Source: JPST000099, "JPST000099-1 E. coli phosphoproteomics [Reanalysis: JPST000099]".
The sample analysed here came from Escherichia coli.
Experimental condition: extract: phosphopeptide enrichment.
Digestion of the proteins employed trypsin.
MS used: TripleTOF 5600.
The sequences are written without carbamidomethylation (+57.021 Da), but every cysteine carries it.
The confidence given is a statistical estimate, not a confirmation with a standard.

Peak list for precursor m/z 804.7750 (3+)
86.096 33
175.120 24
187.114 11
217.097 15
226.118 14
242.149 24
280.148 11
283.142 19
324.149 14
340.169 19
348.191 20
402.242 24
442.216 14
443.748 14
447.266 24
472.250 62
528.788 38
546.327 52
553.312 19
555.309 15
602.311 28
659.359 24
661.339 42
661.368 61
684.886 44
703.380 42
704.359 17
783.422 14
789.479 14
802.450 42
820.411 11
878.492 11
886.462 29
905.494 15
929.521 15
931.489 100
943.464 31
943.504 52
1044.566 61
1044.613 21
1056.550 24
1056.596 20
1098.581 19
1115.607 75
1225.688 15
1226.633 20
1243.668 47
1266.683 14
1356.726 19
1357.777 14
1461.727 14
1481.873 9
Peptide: (+28.03)-ATFVVDPQGIIQAIEVTAEGIGR - 90%
Mods: dimethylation on the N-terminus
Molecular formula: C108H178N28O34
Calculated mass: 2411.3060 Da
Precursor mass error: -1.2 ppm
Intensity explained: 56%
Protein's organism: Escherichia coli
Observed mass: 2411.303 Da
Marked peaks:
86.096	imm(L/I)
175.120	y1
226.118	internal PQ
242.149	internal IQ
283.142	internal PQG
348.191	b3
402.242	y4
447.266	b4
546.327	b5
661.368	b6
703.380	y7
802.450	y8
886.462	b8
931.489	y9
943.504	b9
1044.566	y10
1098.581	y11-NH3
1115.607	y11
1226.633	y12-NH3
1243.668	y12
1356.726	y13